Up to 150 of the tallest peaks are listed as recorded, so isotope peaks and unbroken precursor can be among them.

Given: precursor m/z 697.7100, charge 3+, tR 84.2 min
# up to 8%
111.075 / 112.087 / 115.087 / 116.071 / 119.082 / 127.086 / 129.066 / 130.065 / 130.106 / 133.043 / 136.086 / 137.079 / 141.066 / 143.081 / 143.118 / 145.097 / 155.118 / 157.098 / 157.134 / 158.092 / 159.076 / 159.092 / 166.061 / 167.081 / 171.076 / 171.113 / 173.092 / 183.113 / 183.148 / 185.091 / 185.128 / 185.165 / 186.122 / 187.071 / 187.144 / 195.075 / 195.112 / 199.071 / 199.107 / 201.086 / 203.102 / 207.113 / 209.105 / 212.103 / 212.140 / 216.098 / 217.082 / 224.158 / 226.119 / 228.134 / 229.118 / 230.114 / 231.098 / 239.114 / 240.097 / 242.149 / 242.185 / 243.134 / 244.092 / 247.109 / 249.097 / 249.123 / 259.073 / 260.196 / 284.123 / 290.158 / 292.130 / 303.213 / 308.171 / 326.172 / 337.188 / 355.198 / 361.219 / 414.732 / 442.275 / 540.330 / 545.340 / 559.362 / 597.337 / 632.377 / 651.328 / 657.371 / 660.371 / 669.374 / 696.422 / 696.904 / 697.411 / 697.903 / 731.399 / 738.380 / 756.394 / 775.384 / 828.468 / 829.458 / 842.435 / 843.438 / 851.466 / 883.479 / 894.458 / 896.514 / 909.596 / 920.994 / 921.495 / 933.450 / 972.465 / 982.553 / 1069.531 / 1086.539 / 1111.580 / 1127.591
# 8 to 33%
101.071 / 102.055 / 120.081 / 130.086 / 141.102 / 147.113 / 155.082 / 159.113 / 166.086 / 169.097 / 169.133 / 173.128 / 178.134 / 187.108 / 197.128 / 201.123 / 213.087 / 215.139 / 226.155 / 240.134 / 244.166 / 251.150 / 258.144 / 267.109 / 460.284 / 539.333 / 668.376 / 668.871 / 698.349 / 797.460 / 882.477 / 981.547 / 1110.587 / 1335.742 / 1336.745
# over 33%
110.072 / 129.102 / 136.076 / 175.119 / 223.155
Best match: HIGISFTPKEVGEHVVSVR (fairly confident)
Mods: none; Elemental formula: C94H151N27O27; Calculated mass: 2090.1273 Da; Intensity explained: 34%; Protein's organism: Homo sapiens; Order taken from the database: H1-I2, I4-T7, P8-K9, G12-H14, S17-V18
Assignments: {"110.072": "immonium H", "223.155": "a2", "175.119": "y1", "120.081": "immonium F", "251.150": "b2", "882.477": "y8", "240.134": "int GIS-H2O", "1335.742": "y12", "102.055": "immonium E", "981.547": "b9", "460.284": "y4", "668.376": "y12(2+)", "1110.587": "b10", "258.144": "int GIS", "1336.745": "y12 iso1", "921.495": "y17(2+) iso1", "559.362": "y5", "361.219": "y3", "982.553": "b9 iso1", "442.275": "y4-H2O", "158.092": "y1-NH3", "355.198": "int PKE", "756.394": "b7", "920.994": "y17(2+)", "738.380": "b7-H2O", "111.075": "immonium H iso1", "290.158": "b3-H2O", "883.479": "y8 iso1", "224.158": "a2 iso1", "112.087": "immonium R-NH3", "337.188": "int PKE-H2O", "308.171": "b3"}

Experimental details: Derived from Homo sapiens. Sample details: material: primary fibroblasts; treatment: untreated control; extract: cytoplasmic fraction; method: LC-MS/MS data-dependent, Q Exactive, label-free. The digestion used trypsin. Fragmentation was carried out by HCD.